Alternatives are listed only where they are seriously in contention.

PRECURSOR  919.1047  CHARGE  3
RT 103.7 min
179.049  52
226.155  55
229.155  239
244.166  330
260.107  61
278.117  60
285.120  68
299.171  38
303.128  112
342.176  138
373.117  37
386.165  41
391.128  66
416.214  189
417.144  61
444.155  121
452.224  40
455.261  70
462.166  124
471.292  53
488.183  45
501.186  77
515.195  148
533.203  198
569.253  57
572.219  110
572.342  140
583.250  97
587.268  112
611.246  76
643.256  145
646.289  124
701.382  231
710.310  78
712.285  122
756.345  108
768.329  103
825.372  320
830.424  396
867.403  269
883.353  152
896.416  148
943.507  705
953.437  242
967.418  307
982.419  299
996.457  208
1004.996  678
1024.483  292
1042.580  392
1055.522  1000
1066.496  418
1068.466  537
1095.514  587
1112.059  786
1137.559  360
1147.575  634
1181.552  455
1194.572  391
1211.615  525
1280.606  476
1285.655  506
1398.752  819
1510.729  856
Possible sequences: {"SDMGAALTGAESHELQDVLEETNIPK": "near certain, 99%"}
Modifications: none; Formula: C115H187N31O45S; Calculated monoisotopic mass: 2754.3018 Da; Share of listed intensity explained: 49%; Protein: Lon protease homolog, mitochondrial (LONP1, P36776); Protein's organism: Homo sapiens; Precursor neutral mass: 2754.292 Da; Residues whose order the peaks leave open: S1-M3, G9-E14, Q16-D17, N23-I24, P25-K26
Ions assigned:
| m/z | ion |
|---|---|
| 226.155 | y2-H2O |
| 244.166 | y2 |
| 260.107 | MGA internal |
| 373.117 | b4-H2O |
| 391.128 | b4 |
| 444.155 | b5-H2O |
| 462.166 | b5 |
| 471.292 | y4 |
| 515.195 | b6-H2O |
| 533.203 | b6 |
| 572.342 | y5 |
| 646.289 | b7 |
| 701.382 | y6 |
| 830.424 | y7 |
| 943.507 | y8 |
| 1004.996 | y18++ |
| 1042.580 | y9 |
| 1055.522 | y19++ |
| 1112.059 | y20++ |
| 1147.575 | y21++ |
| 1211.615 | y23++ |
| 1285.655 | y11 |
| 1398.752 | y12 |

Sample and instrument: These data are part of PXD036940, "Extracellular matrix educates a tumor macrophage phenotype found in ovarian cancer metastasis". This sample is of Homo sapiens origin. Recorded for this sample: clinical group: ovarian cancer metastasis; extract: ECM enrichment, urea solubilization, trypsin digest. The protein sample was treated with trypsin for digestion. Data acquired on Q Exactive.